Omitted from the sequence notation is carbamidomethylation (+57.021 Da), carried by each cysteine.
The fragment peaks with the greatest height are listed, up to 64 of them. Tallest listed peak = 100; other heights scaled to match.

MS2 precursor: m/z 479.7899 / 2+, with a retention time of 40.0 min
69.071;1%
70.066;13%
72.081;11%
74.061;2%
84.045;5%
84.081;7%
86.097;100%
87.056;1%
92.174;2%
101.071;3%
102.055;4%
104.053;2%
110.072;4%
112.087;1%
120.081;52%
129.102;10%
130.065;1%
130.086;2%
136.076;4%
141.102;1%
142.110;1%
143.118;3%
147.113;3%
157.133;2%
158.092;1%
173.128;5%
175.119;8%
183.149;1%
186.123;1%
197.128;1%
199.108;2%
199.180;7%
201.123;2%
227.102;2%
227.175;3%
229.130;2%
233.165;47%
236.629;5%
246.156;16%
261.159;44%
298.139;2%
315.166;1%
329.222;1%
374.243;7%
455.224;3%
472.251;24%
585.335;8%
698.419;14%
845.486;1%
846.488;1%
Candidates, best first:
1. LFLLPEAR (99%)
Modifications: none
Elemental formula: C46H75N11O11
Theoretical neutral mass: 957.5648 Da
Mass error: +0.5 ppm
Bond coverage: 6 of 7
From protein: Acetyltransferase (VSAL_I1054, B6EIU5)
Protein's organism: Aliivibrio salmonicida
Measured neutral mass: 957.565 Da
Order not fixed by the main ion series: P5-E6
Ions assigned:
| m/z | ion |
|---|---|
| 70.07 | imm. P |
| 84.05 | imm. E-H2O |
| 86.10 | imm. L/I |
| 102.06 | imm. E |
| 112.09 | imm. R-NH3 |
| 120.08 | imm. F |
| 158.09 | y1-NH3 |
| 175.12 | y1 |
| 199.11 | int(PE-CO) |
| 199.18 | int(LL-CO) |
| 227.10 | int(PE) |
| 227.18 | int(LL) |
| 229.13 | y2-NH3 |
| 233.17 | a2 |
| 236.63 | y4²⁺ |
| 246.16 | y2 |
| 261.16 | b2 |
| 298.14 | int(PEA) |
| 374.24 | b3 |
| 455.22 | y4-NH3 |
| 472.25 | y4 |
| 585.34 | y5 |
| 698.42 | y6 |
| 845.49 | y7 |
| 846.49 | y7 13C |

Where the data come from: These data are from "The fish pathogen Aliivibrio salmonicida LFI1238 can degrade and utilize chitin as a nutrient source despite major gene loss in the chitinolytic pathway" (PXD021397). The analysed material came from Aliivibrio salmonicida LFI1238. Experimental condition: strain: LFI1238; medium: minimal medium with 1% beta-chitin as sole carbon source; time: mid-exponential phase. The proteins underwent trypsin digestion. Spectra were recorded on Q Exactive using HCD fragmentation.